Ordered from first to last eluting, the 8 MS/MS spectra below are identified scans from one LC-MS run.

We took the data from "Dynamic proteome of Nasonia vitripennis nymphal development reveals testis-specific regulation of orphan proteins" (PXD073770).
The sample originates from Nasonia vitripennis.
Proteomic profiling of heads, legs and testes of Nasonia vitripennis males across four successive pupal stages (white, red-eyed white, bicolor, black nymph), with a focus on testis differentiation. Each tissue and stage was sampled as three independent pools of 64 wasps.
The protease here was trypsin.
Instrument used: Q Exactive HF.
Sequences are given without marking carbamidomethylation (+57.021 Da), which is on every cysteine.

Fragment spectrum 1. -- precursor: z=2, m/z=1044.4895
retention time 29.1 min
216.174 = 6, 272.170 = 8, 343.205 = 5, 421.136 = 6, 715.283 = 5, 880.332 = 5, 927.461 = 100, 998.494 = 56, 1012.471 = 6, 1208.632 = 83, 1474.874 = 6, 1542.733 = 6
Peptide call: ETTQSGEM[+15.9949]PIAPGNTSQAPR (fairly high)
Precursor error: +2.6 ppm
Source protein: PCI domain-containing protein (A0A7M7M1Y4)
Order not fixed by the main ion series: E1-M8, P9-I10, P12-Q17, P19-R20
Fragment assignments:
- y2+, 272.17
- y3+, 343.21
- y9+, 927.46
- y10+, 998.49
- y12+, 1208.63
- b8+, 880.33
- b7-H2O+, 715.28
- SGEM[+15.9949] internal, 421.14

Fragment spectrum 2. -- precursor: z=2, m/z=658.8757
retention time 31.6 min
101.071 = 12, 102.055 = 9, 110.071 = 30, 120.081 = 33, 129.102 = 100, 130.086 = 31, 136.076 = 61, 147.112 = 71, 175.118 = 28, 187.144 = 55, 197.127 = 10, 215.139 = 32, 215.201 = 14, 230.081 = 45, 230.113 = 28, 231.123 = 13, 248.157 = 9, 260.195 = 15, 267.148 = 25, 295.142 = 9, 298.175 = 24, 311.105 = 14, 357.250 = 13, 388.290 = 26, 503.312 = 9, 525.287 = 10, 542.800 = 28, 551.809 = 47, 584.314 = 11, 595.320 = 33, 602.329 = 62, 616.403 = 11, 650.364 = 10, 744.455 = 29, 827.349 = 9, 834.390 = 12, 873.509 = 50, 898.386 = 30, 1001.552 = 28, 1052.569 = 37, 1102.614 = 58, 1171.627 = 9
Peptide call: ITTQEQLDKLK (high)
Precursor error: +1.6 ppm
Source protein: Aminopeptidase N (A0A7M7QJD4)
Order not fixed by the main ion series: none
Fragment assignments:
- y1+, 147.11
- y2+, 260.20
- y3+, 388.29
- y4+, 503.31
- y5+, 616.40
- y6+, 744.46
- y7+, 873.51
- y8+, 1001.55
- y9+, 1102.61
- y9++, 551.81
- y10++, 602.33
- b2+, 215.14
- y1-H2O+, 129.10
- y1-NH3+, 130.09
- y9-H2O++, 542.80
- b2-H2O+, 197.13
- b3-H2O+, 298.18
- a2+, 187.14
- parent-NH3++, 650.36
- TQ internal, 230.11
- imm(Q), 101.07
- imm(E), 102.06

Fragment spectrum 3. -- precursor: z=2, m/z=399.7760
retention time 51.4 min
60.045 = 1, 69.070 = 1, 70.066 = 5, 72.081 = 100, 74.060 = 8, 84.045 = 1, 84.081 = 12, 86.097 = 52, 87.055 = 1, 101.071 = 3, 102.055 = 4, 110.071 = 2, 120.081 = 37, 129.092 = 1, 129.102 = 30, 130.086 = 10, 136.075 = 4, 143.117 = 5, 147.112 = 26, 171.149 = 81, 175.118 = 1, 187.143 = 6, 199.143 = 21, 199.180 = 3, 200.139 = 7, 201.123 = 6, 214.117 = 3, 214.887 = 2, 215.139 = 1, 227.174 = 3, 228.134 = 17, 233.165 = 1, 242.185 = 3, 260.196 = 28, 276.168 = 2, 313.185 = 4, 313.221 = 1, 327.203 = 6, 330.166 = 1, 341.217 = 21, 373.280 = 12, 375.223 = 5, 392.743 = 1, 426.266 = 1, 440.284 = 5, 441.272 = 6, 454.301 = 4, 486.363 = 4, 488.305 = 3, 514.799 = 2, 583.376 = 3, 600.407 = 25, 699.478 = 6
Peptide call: VVNILLK (high)
Precursor error: -0.0 ppm
Source protein: 26S proteasome non-ATPase regulatory subunit 10 (100123841, A0A7M7GCR7)
Order not fixed by the main ion series: none
Fragment assignments:
- y1+, 147.11
- y2+, 260.20
- y3+, 373.28
- y4+, 486.36
- y5+, 600.41
- y6+, 699.48
- b2+, 199.14
- b3+, 313.19
- b4+, 426.27
- y1-H2O+, 129.10
- y1-NH3+, 130.09
- y2-H2O+, 242.19
- y5-NH3+, 583.38
- a2+, 171.15
- IL-CO internal, 199.18
- NI-CO internal, 200.14
- VN internal, 214.12
- IL internal, 227.17
- NI internal, 228.13
- VNI internal, 327.20
- NIL internal, 341.22
- VNIL internal, 440.28
- NILL internal, 454.30
- imm(V), 72.08
- imm(K-NH3), 84.08
- imm(L/I), 86.10
- imm(N), 87.06

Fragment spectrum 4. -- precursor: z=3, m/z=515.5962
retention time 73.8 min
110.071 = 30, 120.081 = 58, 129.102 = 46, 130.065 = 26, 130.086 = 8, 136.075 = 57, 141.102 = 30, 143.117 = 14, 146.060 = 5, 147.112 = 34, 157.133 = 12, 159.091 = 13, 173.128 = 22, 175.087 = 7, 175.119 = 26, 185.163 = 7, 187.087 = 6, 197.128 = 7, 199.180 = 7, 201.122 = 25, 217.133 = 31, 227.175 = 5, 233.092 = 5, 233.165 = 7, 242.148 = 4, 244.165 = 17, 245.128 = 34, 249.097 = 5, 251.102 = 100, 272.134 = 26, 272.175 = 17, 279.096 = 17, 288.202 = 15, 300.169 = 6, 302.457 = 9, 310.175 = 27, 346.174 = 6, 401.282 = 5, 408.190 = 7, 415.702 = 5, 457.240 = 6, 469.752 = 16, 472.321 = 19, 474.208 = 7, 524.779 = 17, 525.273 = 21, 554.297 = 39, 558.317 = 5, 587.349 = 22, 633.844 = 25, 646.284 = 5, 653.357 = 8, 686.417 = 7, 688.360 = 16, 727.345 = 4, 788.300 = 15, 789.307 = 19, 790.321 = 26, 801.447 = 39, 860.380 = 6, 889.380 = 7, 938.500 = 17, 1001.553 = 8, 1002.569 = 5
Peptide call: DYSIQHDVDAILR (high)
Precursor error: +2.4 ppm
Order not fixed by the main ion series: D1-Y2, S3-Q5
Fragment assignments:
- y1+, 175.12
- y2+, 288.20
- y3+, 401.28
- y4+, 472.32
- y5+, 587.35
- y6+, 686.42
- y7+, 801.45
- y8+, 938.50
- y8++, 469.75
- y11++, 633.84
- b2+, 279.10
- y9-H2O++, 524.78
- y9-NH3++, 525.27
- a2+, 251.10
- imm(H), 110.07
- imm(Y), 136.08

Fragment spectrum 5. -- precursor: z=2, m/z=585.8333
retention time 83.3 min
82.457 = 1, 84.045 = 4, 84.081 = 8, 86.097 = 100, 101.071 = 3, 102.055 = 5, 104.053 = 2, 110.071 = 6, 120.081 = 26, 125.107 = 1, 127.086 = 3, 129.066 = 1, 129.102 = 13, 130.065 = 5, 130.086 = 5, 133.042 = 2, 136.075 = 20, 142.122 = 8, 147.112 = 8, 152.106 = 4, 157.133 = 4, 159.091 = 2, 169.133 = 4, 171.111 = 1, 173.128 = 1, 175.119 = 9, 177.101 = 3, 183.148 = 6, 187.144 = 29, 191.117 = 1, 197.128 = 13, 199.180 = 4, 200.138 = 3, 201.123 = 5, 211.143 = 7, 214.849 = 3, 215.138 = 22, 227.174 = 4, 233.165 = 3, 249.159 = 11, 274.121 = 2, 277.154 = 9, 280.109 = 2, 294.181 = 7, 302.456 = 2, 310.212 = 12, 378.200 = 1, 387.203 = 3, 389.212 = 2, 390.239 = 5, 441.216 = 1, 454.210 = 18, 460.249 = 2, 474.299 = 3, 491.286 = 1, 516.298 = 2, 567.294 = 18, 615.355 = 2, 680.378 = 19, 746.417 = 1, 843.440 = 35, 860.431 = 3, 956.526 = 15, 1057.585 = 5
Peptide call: LTIYLLCFK (high)
Precursor error: +0.2 ppm
Source protein: Eukaryotic translation initiation factor 3 subunit L (100114220, A0A7M7G384)
Order not fixed by the main ion series: L1-T2
Fragment assignments:
- y1+, 147.11
- y2+, 294.18
- y3+, 454.21
- y4+, 567.29
- y5+, 680.38
- y6+, 843.44
- y7+, 956.53
- b2+, 215.14
- b4+, 491.29
- y1-H2O+, 129.10
- y1-NH3+, 130.09
- y2-NH3+, 277.15
- b2-H2O+, 197.13
- b3-H2O+, 310.21
- a2+, 187.14
- LL-CO internal, 199.18
- LL internal, 227.17
- LC internal, 274.12
- TIY internal, 378.20
- LLC internal, 387.20
- IYL internal, 390.24
- imm(K-NH3), 84.08
- imm(L/I), 86.10
- imm(F), 120.08
- imm(C(cam)), 133.04
- imm(Y), 136.08

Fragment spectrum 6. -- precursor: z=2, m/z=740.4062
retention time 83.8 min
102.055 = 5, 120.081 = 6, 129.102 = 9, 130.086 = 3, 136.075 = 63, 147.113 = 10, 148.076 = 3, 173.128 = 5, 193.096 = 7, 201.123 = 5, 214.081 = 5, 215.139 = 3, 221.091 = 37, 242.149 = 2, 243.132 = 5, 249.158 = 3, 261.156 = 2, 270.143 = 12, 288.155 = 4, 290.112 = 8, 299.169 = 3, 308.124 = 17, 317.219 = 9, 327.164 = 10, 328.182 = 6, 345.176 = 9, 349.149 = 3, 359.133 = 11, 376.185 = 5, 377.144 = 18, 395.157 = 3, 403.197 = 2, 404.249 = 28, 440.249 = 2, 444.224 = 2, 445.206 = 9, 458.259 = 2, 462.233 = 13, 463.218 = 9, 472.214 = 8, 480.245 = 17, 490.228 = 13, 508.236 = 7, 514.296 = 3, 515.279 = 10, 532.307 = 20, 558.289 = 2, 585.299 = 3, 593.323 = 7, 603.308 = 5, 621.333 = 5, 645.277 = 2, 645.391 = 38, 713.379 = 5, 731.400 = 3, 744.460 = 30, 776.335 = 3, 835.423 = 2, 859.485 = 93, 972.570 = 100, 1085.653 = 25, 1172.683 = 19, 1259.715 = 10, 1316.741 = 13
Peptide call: YGSSLLDVIQSGLK (high)
Precursor error: -0.1 ppm
Order not fixed by the main ion series: G12-L13
Fragment assignments:
- y1+, 147.11
- y3+, 317.22
- y4+, 404.25
- y5+, 532.31
- y6+, 645.39
- y7+, 744.46
- y8+, 859.49
- y9+, 972.57
- y10+, 1085.65
- y11+, 1172.68
- y12+, 1259.72
- y13+, 1316.74
- b2+, 221.09
- b3+, 308.12
- b4+, 395.16
- b5+, 508.24
- b8+, 835.42
- y1-H2O+, 129.10
- y1-NH3+, 130.09
- y5-H2O+, 514.30
- y5-NH3+, 515.28
- b3-H2O+, 290.11
- b4-H2O+, 377.14
- b5-H2O+, 490.23
- b6-H2O+, 603.31
- a2+, 193.10
- a5+, 480.25
- parent-H2O++, 731.40
- SL-CO internal, 173.13
- SL internal, 201.12
- IQ internal, 242.15
- SSL-H2O internal, 270.14
- SSL internal, 288.16
- GSSL internal, 345.18
- imm(Y), 136.08

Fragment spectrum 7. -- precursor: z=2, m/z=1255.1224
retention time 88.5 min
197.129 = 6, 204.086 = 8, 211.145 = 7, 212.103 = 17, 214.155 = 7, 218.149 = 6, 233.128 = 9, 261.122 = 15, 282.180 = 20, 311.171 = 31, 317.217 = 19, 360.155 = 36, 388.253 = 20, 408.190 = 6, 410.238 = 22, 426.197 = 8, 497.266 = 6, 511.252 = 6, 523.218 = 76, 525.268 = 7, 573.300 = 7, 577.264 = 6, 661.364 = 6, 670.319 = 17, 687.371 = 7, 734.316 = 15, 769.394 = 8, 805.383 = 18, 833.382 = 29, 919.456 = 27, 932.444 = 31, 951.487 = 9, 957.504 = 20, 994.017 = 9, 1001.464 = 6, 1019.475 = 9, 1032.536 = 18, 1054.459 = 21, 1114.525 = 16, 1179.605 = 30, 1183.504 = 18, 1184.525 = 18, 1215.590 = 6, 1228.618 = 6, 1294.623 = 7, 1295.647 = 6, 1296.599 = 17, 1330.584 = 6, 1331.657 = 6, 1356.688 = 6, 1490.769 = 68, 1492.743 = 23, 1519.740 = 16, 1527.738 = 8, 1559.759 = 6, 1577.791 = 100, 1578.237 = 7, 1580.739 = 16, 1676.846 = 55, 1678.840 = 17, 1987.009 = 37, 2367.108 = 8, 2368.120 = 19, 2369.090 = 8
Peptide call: YPFDPNVVSPVDFLGNSSWAGIK (high)
Precursor error: -0.9 ppm
Source protein: Dynein beta chain, ciliary (A0A7M7H569)
Order not fixed by the main ion series: Y1-P2, P5-N6, P10-V11, G15-S17, S18-W19, G21-K23
Fragment assignments:
- y3+, 317.22
- y4+, 388.25
- y6+, 661.36
- y9+, 919.46
- y10+, 1032.54
- y11+, 1179.61
- y12+, 1294.62
- y14+, 1490.77
- y15+, 1577.79
- y16+, 1676.85
- y19+, 1987.01
- y19++, 994.02
- b2+, 261.12
- b3+, 408.19
- b4+, 523.22
- b6+, 734.32
- b7+, 833.38
- b8+, 932.44
- b9+, 1019.48
- b11+, 1215.59
- y15-H2O+, 1559.76
- b9-H2O+, 1001.46
- a2+, 233.13
- a7+, 805.38
- PV internal, 197.13
- PN internal, 212.10
- PNV internal, 311.17
- PFD internal, 360.16
- PNVV internal, 410.24
- DPNV internal, 426.20
- PNVVS internal, 497.27
- PFDPNV internal, 670.32

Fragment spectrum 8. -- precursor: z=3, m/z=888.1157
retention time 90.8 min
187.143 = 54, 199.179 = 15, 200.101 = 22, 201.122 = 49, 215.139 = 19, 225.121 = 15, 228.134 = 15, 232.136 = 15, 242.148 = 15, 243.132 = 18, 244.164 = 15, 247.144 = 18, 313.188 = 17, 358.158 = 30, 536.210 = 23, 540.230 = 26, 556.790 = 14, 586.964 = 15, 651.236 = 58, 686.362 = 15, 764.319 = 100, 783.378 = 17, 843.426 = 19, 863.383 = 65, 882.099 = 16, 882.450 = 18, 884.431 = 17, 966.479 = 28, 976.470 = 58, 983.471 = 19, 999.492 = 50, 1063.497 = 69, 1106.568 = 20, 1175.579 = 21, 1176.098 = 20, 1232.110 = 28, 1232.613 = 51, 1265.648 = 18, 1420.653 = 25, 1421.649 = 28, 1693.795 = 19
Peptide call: QALEDMITVLKEDLSLVLDCNDK (fairly high)
Precursor error: +0.4 ppm
Source protein: T-complex protein 1 subunit gamma (A0A7M6UMW5)
Order not fixed by the main ion series: Q1-A2, E4-K11, D13-L14, C20-K23
Fragment assignments:
- y4+, 536.21
- y5+, 651.24
- y6+, 764.32
- y7+, 863.38
- y8+, 976.47
- y9+, 1063.50
- y12+, 1420.65
- y20++, 1175.58
- y21++, 1232.11
- b2+, 200.10
- b3+, 313.19
- b12++, 686.36
- b5-NH3+, 540.23
- b7-H2O+, 783.38
- b9-H2O+, 983.47
- parent-H2O+++, 882.10
- parent-NH3+++, 882.45
- IT-CO internal, 187.14
- TV internal, 201.12
- IT internal, 215.14
- LE-H2O internal, 225.12
- LE internal, 243.13
- LED internal, 358.16
- y21++ M+1, 1232.61
- y12+ M+1, 1421.65